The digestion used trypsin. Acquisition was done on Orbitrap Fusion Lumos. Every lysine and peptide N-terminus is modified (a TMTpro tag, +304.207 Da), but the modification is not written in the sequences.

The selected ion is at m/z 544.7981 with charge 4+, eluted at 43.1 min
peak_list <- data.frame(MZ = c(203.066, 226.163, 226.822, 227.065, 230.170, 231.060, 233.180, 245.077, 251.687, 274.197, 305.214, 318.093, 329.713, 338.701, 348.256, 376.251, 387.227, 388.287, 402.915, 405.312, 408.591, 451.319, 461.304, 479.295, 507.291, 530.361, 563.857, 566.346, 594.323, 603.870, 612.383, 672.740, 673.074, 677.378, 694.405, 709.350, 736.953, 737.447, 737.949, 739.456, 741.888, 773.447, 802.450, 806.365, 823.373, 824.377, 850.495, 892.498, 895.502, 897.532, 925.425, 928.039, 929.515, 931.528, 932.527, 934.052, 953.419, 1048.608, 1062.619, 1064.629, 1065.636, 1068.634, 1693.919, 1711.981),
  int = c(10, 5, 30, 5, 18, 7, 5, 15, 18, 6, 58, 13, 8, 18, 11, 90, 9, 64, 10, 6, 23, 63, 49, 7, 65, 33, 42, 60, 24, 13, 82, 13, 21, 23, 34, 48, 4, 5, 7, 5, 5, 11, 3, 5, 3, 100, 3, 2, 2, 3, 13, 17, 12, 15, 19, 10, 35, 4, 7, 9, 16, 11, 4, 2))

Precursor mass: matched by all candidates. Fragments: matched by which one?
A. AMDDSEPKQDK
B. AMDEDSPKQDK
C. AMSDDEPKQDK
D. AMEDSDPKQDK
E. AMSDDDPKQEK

C, that is, AMSDDEPKQDK. Matches (b and y ions) = 12 for A, 11 for B, 14 for C, 11 for D and 7 for E.

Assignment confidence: 99%
Assigned peaks: internal-SD (203.07), y1^2 (226.16), internal-DE-H2O (227.07), internal-DD (231.06), internal-DE (245.08), cleaved tag (305.21), internal-SDD (318.09), y3-H2O^2 (338.70), a1 (348.26), b1 (376.25), y5^3 (408.59), y1 (451.32), a2 (479.30), b2 (507.29), internal-PK (530.36), y4^2 (563.86), y2 (566.35), b3 (594.32), y5-NH3^2 (603.87), y5^2 (612.38), y3-NH3 (677.38), y3 (694.41), b4 (709.35), b8^2 (741.89), internal-PKQD (773.45), b5-H2O (806.37), b5 (824.38), a6 (925.43), b6 (953.42)